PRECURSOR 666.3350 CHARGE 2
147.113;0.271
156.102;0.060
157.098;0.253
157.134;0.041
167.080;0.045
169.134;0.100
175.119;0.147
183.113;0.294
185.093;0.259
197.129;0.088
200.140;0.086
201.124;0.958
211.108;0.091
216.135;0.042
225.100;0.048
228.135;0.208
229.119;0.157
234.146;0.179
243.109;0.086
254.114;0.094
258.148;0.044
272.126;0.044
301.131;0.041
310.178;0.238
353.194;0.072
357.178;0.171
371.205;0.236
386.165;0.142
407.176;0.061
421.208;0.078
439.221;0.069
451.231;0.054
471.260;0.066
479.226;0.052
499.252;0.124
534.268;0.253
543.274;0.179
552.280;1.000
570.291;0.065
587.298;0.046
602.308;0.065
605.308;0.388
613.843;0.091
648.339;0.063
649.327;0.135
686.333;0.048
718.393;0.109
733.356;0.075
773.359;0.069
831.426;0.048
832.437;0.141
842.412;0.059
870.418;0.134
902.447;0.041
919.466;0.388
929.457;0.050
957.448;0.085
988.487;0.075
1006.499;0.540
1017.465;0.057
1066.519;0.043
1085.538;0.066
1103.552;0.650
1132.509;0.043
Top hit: EVPSSNIAYHSK
P(correct): 0.99
Could also be: n/a
Modified residues: none | Elemental formula: C58H90N16O20 | Bond coverage: 10 of 11 | Organism: Bombyx mori
Ions assigned:
147.113: y1
157.098: PS-CO internal
169.134: VP-CO internal
185.093: PS internal
197.129: VP internal
200.140: NI-CO internal
201.124: a2
211.108: b2-H2O
216.135: y2-H2O
225.100: HS internal
228.135: NI internal
229.119: b2
234.146: y2
254.114: PSS-H2O internal
272.126: PSS internal
301.131: YH internal
353.194: y3-H2O
371.205: y3
386.165: PSSN internal
451.231: y8-H2O++
499.252: PSSNI internal
534.268: y4
543.274: y10-H2O++
552.280: y10++
570.291: PSSNIA internal
587.298: y5-H2O
605.308: y5
718.393: y6
832.437: y7
902.447: y8-NH3
919.466: y8
988.487: y9-H2O
1006.499: y9
1085.538: y10-H2O
1103.552: y10

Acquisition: organism=Bombyx mori. The sample: material: whole animal; time: pupa, day 3 post-pupation; stage: pupa. The sample was digested using trypsin. Instrument = Orbitrap Exploris 480; fragmentation = HCD.